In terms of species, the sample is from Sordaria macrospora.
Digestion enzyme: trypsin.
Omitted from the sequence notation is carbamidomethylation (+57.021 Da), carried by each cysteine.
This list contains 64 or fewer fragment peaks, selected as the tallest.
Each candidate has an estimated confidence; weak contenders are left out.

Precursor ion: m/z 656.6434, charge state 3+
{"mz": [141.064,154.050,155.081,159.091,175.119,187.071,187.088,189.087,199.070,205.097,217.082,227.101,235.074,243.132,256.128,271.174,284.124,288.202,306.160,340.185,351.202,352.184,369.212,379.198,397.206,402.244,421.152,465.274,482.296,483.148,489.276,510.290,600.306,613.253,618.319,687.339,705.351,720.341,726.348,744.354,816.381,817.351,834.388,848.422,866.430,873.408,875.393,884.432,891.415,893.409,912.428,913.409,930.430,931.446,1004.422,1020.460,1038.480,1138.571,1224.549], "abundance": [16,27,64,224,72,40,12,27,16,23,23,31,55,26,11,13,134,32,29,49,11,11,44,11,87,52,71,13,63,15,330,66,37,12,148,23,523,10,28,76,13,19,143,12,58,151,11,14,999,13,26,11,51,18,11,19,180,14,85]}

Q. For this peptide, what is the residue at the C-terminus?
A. That is arginine (R).

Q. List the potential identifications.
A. GPELLSM[+15.9949]WFGESESNIR (confident)

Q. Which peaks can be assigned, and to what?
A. b2 155.081; immonium W 159.091; y1 175.119; int(GE) 187.071; int(ES-CO) 189.087; int(ES-H2O) 199.070; int(FG) 205.097; int(ES) 217.082; int(PE) 227.101; int(SM[+15.9949]) 235.074; int(EL) 243.132; a3 256.128; y2-NH3 271.174; b3 284.124; y2 288.202; int(PEL) 340.185; a4 369.212; b4-H2O 379.198; b4 397.206; y3 402.244; int(SM[+15.9949]W) 421.152; a5 482.296; y4 489.276; b5 510.290; y5-H2O 600.306; y5 618.319; y6-H2O 687.339; y6 705.351; b7-H2O 726.348; b7 744.354; y7-H2O 816.381; y7 834.388; y8-H2O 873.408; y8 891.415; b8-H2O 912.428; b8 930.430; y9-H2O 1020.460; y9 1038.480; y10 1224.549

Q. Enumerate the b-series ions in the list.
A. b2, b3, b4, b5, b7 and b8.